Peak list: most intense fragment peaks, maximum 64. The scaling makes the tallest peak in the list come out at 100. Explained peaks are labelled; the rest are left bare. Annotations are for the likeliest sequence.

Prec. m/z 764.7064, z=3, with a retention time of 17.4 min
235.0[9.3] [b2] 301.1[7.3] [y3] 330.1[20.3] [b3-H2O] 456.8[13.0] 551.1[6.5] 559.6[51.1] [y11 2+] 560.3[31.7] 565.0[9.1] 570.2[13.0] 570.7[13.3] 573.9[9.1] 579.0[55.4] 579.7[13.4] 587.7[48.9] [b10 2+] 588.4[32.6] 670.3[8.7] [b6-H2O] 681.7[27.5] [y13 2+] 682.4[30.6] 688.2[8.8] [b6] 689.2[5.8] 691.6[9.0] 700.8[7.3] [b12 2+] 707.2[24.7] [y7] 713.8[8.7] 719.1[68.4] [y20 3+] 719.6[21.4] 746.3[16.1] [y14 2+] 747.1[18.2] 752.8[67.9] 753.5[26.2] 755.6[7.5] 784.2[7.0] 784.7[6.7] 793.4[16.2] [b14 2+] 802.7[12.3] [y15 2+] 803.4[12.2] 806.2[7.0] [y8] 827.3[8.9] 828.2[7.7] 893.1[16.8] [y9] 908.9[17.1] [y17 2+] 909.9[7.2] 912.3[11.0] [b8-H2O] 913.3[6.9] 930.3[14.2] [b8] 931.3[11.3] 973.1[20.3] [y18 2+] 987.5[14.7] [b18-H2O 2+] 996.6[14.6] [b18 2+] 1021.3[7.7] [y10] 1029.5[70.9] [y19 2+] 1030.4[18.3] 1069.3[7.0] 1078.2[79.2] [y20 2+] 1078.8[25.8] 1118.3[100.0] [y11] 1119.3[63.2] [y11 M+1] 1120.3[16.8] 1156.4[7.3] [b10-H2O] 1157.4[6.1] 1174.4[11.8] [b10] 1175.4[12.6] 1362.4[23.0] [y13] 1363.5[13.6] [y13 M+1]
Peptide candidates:
#1 HPLKPDNQPFPQSVSESCPGK, probability 99%
Modifications: none | Elemental formula: C100H154N28O32S | Calculated monoisotopic mass: 2291.1005 Da | Precursor error: -1.3 ppm | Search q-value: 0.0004 | Protein's organism: Homo sapiens | Observed mass: 2291.097 Da | Residues whose order the peaks leave open: P5-D6, P9-F10, S15-C18, P19-K21

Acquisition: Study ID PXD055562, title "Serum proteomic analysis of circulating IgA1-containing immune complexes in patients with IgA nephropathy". Sample species: Homo sapiens. Proteins were cut into peptides with trypsin. Data acquired on LTQ Orbitrap Velos. Fragment tolerance: 0.5 m/z.